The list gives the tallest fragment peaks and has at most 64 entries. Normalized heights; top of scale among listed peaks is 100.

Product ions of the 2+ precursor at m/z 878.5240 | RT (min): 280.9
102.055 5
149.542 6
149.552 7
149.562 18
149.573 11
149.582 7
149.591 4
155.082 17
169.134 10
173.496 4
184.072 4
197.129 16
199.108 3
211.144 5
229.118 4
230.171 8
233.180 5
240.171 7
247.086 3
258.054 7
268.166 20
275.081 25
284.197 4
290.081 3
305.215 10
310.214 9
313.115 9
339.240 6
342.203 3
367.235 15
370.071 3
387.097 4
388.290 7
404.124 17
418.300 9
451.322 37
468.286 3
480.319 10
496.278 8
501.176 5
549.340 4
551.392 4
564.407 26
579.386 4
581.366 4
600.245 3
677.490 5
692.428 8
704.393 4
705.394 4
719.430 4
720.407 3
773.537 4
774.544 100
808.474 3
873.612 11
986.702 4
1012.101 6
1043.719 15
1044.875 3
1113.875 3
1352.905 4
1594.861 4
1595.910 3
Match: NC[+57.0215]EPVIGLVPILK[+304.2071]
Confidence: confident
Other possibilities: none
Modifications: carbamidomethylation on C2 and a TMTpro tag on K13 | Chemical formula: C74[13C]7H139N17[15N]2O21S | Explained intensity: 60% | Bonds covered: 11 of 12 | Source protein: Small ribosomal subunit protein uS7m (Mrps7, Q80X85) | Precursor neutral mass: 1755.033 Da | Order not fixed by the main ion series: N1-C2
Fragment matches: 102.055 E immonium; 169.134 int. PV-CO; 197.129 int. PV; 211.144 int. PI; 247.086 a2; 258.054 b2-NH3; 275.081 b2; 284.197 int. IGL; 290.081 int. C[+57.0215]E; 305.215 intact tag; 310.214 int. PVI; 367.235 int. PVIG; 387.097 b3-NH3; 404.124 b3; 451.322 y1; 480.319 int. PVIGL; 501.176 b4; 564.407 y2; 579.386 int. PVIGLV; 600.245 b5; 677.490 y3; 774.544 y4; 873.612 y5; 986.702 y6; 1043.719 y7

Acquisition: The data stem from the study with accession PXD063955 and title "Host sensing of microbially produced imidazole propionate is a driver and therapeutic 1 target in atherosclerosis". This sample is of Mus musculus origin. The proteins were cleaved with trypsin. Spectra were recorded on Orbitrap Fusion using HCD fragmentation.